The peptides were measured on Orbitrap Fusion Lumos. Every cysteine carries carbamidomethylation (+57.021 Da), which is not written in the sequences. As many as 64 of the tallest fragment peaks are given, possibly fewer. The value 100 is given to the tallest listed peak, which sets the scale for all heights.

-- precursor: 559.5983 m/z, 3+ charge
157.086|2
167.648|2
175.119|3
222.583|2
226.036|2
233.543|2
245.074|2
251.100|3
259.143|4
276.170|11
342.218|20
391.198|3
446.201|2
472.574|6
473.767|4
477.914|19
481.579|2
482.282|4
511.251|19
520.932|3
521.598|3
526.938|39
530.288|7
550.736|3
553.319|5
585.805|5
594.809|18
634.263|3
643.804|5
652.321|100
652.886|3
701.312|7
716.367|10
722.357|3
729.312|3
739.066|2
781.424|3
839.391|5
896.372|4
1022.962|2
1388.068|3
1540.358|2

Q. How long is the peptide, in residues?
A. 13 residues.

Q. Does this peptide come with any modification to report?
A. Yes. Modification entry: phosphorylation on S12.

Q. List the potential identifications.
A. FKDENFDIAVRS(ph)R [99%]

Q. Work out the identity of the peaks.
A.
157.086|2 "none"
167.648|2 "none"
175.119|3 "y1"
222.583|2 "none"
226.036|2 "none"
233.543|2 "none"
245.074|2 "internal DE"
251.100|3 "none"
259.143|4 "b2-NH3"
276.170|11 "b2"
342.218|20 "y6-H3PO4(2+)"
391.198|3 "b3"
446.201|2 "none"
472.574|6 "none"
473.767|4 "none"
477.914|19 "none"
481.579|2 "none"
482.282|4 "none"
511.251|19 "none"
520.932|3 "none"
521.598|3 "none"
526.938|39 "p-H3PO4(3+)"
530.288|7 "y9-H3PO4(2+)"
550.736|3 "none"
553.319|5 "none"
585.805|5 "none"
594.809|18 "y10-H3PO4(2+)"
634.263|3 "b5"
643.804|5 "y10(2+)"
652.321|100 "y11-H3PO4(2+)"
652.886|3 "none"
701.312|7 "y11(2+)"
716.367|10 "y12-H3PO4(2+)"
722.357|3 "none"
729.312|3 "none"
739.066|2 "none"
781.424|3 "y6"
839.391|5 "none"
896.372|4 "b7"
1022.962|2 "none"
1388.068|3 "none"
1540.358|2 "none"

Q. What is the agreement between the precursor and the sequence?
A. The m/z calculates to 559.5979, so the error is +0.7 ppm.